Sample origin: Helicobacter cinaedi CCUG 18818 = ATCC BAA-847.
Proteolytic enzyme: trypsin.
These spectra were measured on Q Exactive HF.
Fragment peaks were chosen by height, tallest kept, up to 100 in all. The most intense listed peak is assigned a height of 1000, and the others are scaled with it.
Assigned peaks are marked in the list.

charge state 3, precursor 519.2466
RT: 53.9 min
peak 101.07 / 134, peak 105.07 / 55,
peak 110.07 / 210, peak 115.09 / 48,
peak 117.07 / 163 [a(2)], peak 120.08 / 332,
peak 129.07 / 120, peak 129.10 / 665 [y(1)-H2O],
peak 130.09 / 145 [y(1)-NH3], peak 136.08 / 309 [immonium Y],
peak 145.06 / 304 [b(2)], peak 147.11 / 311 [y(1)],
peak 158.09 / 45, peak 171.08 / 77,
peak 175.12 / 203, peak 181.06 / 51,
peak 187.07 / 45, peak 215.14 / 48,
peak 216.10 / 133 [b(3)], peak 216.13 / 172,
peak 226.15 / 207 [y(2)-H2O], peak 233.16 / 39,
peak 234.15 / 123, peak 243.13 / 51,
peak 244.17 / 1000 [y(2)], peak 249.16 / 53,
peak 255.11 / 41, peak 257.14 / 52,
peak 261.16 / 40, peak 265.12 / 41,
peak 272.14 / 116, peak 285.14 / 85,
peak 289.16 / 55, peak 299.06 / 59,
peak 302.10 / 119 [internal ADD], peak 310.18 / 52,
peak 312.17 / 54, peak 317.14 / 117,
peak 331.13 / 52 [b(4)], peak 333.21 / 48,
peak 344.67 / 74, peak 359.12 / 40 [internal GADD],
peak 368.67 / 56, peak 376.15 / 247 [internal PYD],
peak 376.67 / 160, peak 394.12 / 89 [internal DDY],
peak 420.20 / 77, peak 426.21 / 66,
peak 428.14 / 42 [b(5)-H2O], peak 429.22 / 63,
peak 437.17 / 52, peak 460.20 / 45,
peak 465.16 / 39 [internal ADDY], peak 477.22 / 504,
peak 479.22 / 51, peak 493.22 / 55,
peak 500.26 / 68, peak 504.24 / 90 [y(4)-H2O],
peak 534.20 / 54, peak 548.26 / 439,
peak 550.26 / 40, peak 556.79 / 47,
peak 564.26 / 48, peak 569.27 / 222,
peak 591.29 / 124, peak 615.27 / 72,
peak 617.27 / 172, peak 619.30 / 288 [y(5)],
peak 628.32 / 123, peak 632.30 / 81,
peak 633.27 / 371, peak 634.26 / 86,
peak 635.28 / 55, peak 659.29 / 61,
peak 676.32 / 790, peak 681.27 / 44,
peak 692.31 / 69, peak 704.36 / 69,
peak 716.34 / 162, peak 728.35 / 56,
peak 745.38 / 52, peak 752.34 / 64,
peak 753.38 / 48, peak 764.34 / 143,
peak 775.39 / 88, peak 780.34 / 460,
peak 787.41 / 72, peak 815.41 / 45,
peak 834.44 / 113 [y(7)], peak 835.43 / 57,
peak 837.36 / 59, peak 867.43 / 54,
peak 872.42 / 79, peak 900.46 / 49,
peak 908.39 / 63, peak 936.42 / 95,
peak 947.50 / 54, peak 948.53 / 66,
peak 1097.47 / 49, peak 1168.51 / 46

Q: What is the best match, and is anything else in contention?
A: SGADDYISKPYDPK
Estimated confidence: confident, 98%
Probably mixed in: VM[+15.9949]RDDFVGAAGMNR (3+, m/z 518.91): y(1) at 175.12, y(2) at 289.16, y(3) at 420.20, y(4) at 477.22, y(5) at 548.26, b(5) at 633.27, y(7) at 676.32, y(8) at 775.39, b(6) at 780.34, b(8) at 936.42